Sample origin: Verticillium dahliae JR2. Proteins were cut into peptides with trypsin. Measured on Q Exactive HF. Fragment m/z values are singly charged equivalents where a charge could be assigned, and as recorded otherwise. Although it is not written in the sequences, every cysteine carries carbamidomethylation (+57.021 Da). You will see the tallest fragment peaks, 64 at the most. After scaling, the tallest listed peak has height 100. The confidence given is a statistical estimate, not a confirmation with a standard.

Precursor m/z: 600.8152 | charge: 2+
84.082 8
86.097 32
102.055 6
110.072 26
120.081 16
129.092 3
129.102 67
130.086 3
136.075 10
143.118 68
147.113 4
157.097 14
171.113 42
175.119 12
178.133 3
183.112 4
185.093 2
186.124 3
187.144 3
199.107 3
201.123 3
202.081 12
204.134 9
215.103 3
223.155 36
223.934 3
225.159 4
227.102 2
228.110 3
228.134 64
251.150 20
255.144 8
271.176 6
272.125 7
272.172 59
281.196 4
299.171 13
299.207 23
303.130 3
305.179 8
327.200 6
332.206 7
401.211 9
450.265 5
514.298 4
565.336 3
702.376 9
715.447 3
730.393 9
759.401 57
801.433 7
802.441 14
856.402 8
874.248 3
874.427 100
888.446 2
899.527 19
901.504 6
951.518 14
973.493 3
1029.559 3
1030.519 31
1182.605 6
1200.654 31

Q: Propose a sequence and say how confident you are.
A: GLGVDGTSLEPR (99%)

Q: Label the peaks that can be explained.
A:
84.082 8 none
86.097 32 immonium L/I
102.055 6 immonium E
110.072 26 none
120.081 16 none
129.092 3 none
129.102 67 int GV-28
130.086 3 none
136.075 10 none
143.118 68 a2
147.113 4 none
157.097 14 int GV
171.113 42 b2
175.119 12 y1
178.133 3 none
183.112 4 int SL-18
185.093 2 none
186.124 3 none
187.144 3 none
199.107 3 int EP-28
201.123 3 int SL
202.081 12 none
204.134 9 none
215.103 3 int VD
223.155 36 none
223.934 3 none
225.159 4 none
227.102 2 int EP
228.110 3 none
228.134 64 b3
251.150 20 none
255.144 8 y2-17
271.176 6 none
272.125 7 int GVD
272.172 59 y2
281.196 4 none
299.171 13 none
299.207 23 a4
303.130 3 none
305.179 8 none
327.200 6 b4
332.206 7 none
401.211 9 y3
450.265 5 none
514.298 4 y4
565.336 3 none
702.376 9 y6
715.447 3 none
730.393 9 none
759.401 57 y7
801.433 7 none
802.441 14 none
856.402 8 none
874.248 3 none
874.427 100 y8
888.446 2 none
899.527 19 none
901.504 6 none
951.518 14 none
973.493 3 y9
1029.559 3 none
1030.519 31 y10
1182.605 6 none
1200.654 31 none

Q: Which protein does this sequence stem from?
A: RuvB-like helicase (BJF96_g226, A0A2J8ELZ5), residues 28 to 39.

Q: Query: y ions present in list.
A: y1, y2, y3, y4, y6, y7, y8, y9 and y10.

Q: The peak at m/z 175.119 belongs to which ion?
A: m/z 175.119 corresponds to y1, i.e. the last residue (R), charge 1+.

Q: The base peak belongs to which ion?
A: What appears at m/z 874.427 is y8, namely the last 8 residues (DGTSLEPR), charge 1+.